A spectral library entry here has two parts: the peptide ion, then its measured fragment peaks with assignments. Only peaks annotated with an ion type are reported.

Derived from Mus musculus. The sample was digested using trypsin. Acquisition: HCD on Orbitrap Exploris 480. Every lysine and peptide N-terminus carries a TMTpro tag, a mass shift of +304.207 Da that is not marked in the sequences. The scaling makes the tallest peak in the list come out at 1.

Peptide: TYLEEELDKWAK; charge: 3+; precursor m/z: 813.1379
102.056[0.17] "imm(E)"
136.076[0.27] "imm(Y)"
159.092[0.09] "imm(W)"
305.215[0.61] "whole tag"
406.263[0.26] "b1"
451.322[1.00] "y1"
522.360[0.36] "y2"
569.329[0.27] "b2"
570.877[0.17] "y4²⁺"
682.413[0.24] "b3"
708.440[0.25] "y3"
811.456[0.16] "b4"
865.481[0.10] "b9²⁺"
940.500[0.14] "b5"
994.038[0.07] "b11²⁺"
1069.543[0.20] "b6"
1182.624[0.10] "b7"
1297.654[0.26] "b8"
Estimated confidence: very strong, 99%